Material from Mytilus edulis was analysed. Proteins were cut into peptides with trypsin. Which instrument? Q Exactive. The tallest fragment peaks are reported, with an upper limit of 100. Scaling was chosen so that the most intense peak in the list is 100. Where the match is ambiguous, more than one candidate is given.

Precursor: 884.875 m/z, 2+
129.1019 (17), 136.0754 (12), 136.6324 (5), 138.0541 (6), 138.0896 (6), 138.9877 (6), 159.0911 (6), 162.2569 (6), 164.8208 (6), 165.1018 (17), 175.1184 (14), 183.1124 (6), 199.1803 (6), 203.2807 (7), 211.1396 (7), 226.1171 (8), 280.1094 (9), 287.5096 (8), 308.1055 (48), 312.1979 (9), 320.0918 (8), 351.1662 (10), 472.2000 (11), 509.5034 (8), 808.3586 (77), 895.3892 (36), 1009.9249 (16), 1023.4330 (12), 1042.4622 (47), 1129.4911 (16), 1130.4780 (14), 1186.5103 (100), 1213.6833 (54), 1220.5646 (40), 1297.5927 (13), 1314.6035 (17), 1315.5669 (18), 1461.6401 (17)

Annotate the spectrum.
175.1184: y1 +R | 808.3586: y7 | 895.3892: y8 +S | 1042.4622: y9 +F | 1129.4911: y10 +S | 1186.5103: y11 +G | 1461.6401: y13 +FQ | 308.1055: b2 +FC[Carbamidomethyl] | 280.1094: a2

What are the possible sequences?
  FC[Carbamidomethyl]FQGSFSPSTC[Carbamidomethyl]TSR (0.99)